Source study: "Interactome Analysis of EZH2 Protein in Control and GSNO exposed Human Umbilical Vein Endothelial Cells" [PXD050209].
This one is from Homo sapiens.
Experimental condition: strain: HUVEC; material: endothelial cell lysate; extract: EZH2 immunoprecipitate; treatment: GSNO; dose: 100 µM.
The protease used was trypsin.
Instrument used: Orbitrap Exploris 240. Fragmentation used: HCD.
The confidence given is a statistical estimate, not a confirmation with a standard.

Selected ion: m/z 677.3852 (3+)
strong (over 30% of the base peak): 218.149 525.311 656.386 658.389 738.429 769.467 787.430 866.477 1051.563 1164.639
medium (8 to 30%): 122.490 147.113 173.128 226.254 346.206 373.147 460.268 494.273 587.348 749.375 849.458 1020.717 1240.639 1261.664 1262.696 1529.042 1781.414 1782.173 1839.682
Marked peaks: 147.113: y1, 218.149: y2, 460.268: b4, 525.311: y5, 656.386: b6, 738.429: y7, 769.467: b7, 849.458: y8-NH3, 866.477: y8, 1051.563: b11, 1164.639: b12, 1261.664: y13
Best match: RFGVPVIAD(-h2o)GGIQNVGHIAK (0.35)